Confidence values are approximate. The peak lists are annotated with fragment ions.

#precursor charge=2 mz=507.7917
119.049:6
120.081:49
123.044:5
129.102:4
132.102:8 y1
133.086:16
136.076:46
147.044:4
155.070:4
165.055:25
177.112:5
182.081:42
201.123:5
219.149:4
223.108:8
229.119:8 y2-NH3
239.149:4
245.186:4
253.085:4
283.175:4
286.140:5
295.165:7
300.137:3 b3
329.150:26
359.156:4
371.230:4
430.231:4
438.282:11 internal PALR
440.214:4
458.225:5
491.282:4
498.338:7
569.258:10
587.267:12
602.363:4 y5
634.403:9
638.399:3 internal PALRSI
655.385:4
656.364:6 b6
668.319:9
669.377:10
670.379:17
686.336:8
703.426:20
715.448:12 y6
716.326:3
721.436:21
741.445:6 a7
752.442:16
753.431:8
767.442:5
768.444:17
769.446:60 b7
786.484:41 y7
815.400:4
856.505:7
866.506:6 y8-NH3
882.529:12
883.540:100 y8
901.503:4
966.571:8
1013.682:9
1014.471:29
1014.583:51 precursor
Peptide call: MPALRSINL - almost certain, 99%
Share of listed intensity explained: 37% | Organism: Homo sapiens | Order not shown by the fragments: R5-S6

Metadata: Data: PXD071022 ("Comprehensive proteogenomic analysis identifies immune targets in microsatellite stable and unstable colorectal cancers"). Material from Homo sapiens was analysed. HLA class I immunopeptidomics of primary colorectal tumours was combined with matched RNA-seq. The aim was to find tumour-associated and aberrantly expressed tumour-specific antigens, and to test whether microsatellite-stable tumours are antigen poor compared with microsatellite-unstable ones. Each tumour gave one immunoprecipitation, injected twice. Sample details: material: primary tumor tissue (colon); clinical group: colorectal adenocarcinoma; extract: HLA class I peptides (W6/32 immunoprecipitation). The experiment did not involve protease digestion of the sample. The experiment used Orbitrap Ascend as its mass spectrometer.